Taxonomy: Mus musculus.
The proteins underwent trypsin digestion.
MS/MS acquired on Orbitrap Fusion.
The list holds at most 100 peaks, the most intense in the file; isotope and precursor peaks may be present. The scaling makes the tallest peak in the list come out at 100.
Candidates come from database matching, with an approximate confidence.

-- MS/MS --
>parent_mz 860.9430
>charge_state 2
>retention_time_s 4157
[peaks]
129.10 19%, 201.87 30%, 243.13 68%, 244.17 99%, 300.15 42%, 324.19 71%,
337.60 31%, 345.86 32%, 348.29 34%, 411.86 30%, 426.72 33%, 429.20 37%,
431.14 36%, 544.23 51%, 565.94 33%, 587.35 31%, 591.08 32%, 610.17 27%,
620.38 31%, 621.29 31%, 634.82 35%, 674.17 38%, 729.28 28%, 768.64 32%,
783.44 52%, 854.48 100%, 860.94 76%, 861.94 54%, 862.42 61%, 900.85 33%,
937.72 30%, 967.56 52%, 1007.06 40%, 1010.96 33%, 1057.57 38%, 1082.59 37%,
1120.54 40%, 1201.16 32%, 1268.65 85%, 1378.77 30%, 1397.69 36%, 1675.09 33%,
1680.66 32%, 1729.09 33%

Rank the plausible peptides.
1. [Gln->pyro-Glu]-QVLEGEDIAYKFTPK (confidence 99%)

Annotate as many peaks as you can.
244.17 y(2) +PK | 620.38 y(5) +KFT | 783.44 y(6) +Y | 854.48 y(7) +A | 967.56 y(8) +I | 1082.59 y(9) +D | 1268.65 y(11) +GE | 634.82 y(11)++ | 1397.69 y(12) +E | 324.19 b(3) +[Gln->pyro-Glu]-QVL | 129.10 y(1)-H2O | 621.29 b(6)-H2O | 860.94 p++ | 300.15 LEG internal | 431.14 EGED internal

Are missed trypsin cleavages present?
No cut occurred after K11, so the count is 1.

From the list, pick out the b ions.
b3.

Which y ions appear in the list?
y2, y5, y6, y7, y8, y9, y11 and y12.